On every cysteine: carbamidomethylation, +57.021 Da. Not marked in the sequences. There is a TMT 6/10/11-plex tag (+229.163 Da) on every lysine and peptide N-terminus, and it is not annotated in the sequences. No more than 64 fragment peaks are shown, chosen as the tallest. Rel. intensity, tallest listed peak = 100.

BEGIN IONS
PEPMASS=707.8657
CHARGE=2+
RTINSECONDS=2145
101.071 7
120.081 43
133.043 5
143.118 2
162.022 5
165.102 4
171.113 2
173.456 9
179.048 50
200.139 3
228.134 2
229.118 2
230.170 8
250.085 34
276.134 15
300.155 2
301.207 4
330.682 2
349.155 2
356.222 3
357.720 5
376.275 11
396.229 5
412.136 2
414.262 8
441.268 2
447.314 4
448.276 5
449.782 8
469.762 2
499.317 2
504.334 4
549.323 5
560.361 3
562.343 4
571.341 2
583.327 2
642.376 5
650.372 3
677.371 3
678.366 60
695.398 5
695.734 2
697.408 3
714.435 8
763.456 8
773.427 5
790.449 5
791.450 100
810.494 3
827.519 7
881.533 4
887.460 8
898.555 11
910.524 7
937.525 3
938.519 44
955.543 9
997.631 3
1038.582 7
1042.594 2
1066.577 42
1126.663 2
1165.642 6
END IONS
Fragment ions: {"179.048": "y1", "250.085": "y2", "349.155": "y3", "301.207": "b1", "448.276": "b2", "549.323": "b3", "678.366": "b4", "791.450": "b5", "938.519": "b6", "1066.577": "b7", "1165.642": "b8", "650.372": "a4", "763.456": "a5", "910.524": "a6", "1038.582": "a7", "143.118": "internal VA-CO", "171.113": "internal VA", "200.139": "internal QV-CO", "228.134": "internal QV", "276.134": "internal FQ", "101.071": "imm(Q)", "120.081": "imm(F)", "133.043": "imm(C(cam))", "230.170": "whole tag"}
Candidates:
- AFTELFQVAC 0.99
PTMs: only the fixed ones; Elemental formula: C62[13C]4H100N13[15N]O18S; Monoisotopic mass: 1413.7165 Da; Error: +0.2 ppm; Backbone bonds with an ion: 9 of 9; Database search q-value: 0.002; Species: Homo sapiens; Precursor neutral mass: 1413.717 Da; Peptide ends: one end was not made by the enzyme; Order taken from the database: none

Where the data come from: Material from Homo sapiens was analysed. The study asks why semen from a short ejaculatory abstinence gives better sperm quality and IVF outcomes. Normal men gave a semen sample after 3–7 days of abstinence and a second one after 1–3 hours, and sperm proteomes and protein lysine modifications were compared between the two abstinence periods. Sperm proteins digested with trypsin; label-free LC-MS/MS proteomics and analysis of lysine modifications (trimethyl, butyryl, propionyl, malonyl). Sample details: material: sperm from semen; clinical group: normal. Digestion of the proteins employed trypsin. Spectra were recorded on Orbitrap Fusion using HCD fragmentation.